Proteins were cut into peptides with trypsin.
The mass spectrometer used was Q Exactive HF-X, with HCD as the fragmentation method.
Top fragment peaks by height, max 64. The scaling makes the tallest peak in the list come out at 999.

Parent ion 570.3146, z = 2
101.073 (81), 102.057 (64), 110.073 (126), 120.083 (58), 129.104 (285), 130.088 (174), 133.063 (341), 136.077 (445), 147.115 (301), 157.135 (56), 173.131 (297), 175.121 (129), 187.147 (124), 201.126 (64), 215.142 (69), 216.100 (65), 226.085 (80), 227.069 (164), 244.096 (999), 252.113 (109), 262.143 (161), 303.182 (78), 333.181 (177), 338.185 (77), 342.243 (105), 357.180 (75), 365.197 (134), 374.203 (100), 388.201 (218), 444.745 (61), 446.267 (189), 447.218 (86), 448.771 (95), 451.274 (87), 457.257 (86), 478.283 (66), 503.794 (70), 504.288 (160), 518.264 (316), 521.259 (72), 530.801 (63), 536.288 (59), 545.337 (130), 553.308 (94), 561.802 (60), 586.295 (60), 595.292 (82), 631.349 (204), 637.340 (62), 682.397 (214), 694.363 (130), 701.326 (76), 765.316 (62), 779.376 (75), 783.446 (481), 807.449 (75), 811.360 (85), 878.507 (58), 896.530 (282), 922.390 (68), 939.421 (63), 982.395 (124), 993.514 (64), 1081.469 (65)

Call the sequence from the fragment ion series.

In neutral form, the 2+ precursor at m/z 570.3146 has a mass of 1138.615 Da.

The y ladder begins at 19.018 (water plus a proton) and is read from the C-terminus:
y1 147.115: +128.097 = K
y2 262.143: +115.028 = D
y3 333.181: +71.038 = A
y4 446.267: +113.086 = L/I
y5 545.337: +99.070 = V
y6 682.397: +137.060 = H
y7 783.446: +101.049 = T
y8 896.530: +113.084 = L/I
Mass difference, last y ion to MH+: 243.09 = maybe D + Q, or E + N, or G + W; order not shown

b ions: N-terminus first, starting mass one proton (1.007):
b2 244.096: +243.089 = maybe D + Q, or E + N, or G + W; order not shown
b3 357.180: +113.084 = L/I
b5 595.292: +238.112 = maybe H + T; order not shown
b6 694.363: +99.071 = V
b7 807.449: +113.086 = L/I
b(n) 993.514: +186.065 = maybe W, or A + D, or E + G; order not shown
Gap from the last b ion to MH+ - H2O: 128.10 = K

These singly charged ions give only part of the sequence: <243.089>LTHVLADK. Any L could be I.

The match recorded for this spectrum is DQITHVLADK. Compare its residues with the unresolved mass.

The gap of 243.089 is DQ, calculated 243.086.
The whole peptide comes to 1138.598 Da, against 1138.615 measured.

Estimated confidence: almost certain
Annotation: 101.073 is Q immonium | 110.073 is H immonium | 129.104 is y1-H2O | 130.088 is y1-NH3 | 147.115 is y1 | 187.147 is internal IT-CO | 215.142 is internal IT | 216.100 is a2 | 226.085 is b2-H2O | 227.069 is b2-NH3 | 244.096 is b2 | 262.143 is y2 | 333.181 is y3 | 338.185 is internal THV | 357.180 is b3 | 446.267 is y4 | 448.771 is y8 2+ | 451.274 is internal ITHV | 503.794 is y9-H2O 2+ | 504.288 is y9-NH3 2+ | 545.337 is y5 | 561.802 is precursor-NH3 2+ | 595.292 is b5 | 682.397 is y6 | 694.363 is b6 | 783.446 is y7 | 807.449 is b7 | 896.530 is y8 | 993.514 is b9